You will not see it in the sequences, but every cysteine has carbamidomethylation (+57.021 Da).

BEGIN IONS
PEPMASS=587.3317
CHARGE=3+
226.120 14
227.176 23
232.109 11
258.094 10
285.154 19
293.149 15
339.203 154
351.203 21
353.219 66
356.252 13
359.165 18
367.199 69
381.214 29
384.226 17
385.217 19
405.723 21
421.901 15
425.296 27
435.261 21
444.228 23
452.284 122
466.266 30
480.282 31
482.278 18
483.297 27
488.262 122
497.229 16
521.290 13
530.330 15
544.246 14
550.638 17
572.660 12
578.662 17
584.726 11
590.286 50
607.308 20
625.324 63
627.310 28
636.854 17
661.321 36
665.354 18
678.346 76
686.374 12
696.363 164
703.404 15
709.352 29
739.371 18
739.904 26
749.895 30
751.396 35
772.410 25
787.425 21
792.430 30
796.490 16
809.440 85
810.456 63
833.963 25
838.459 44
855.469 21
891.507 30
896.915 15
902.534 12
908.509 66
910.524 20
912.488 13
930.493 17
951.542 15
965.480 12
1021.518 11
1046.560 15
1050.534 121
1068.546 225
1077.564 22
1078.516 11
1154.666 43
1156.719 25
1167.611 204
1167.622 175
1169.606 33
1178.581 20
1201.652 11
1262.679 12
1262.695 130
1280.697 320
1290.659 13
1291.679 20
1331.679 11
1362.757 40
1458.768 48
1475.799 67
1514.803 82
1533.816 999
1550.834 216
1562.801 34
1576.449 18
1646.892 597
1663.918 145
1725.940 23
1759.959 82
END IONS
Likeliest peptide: LLGN[Ammonia-loss]VLVCVLAHHFGK [40%]
Precursor neutral mass: 1758.973 Da
Identified fragments: 227.176 [b2], 351.203 [y3], 353.219 [a4], 367.199 [internal LGN[Ammonia-loss]V], 381.214 [b4], 444.228 [internal CVLA], 452.284 [a5], 480.282 [b5], 488.262 [y4], 625.324 [y5], 636.854 [b12++], 696.363 [y6], 792.430 [y7-NH3], 809.440 [y7], 908.509 [y8], 951.542 [b9], 1068.546 [y9], 1167.611 [y10], 1280.697 [y11], 1362.757 [y12-NH3], 1533.816 [y14], 1646.892 [y15], 1759.959 [prec]

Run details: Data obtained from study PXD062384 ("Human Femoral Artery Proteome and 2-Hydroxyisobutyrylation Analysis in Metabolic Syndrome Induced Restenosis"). The sample originates from Homo sapiens. The peptides come from proteins digested with trypsin. Instrument | timsTOF Pro. Fragments with a clear isotope pattern were recalculated as singly charged ions.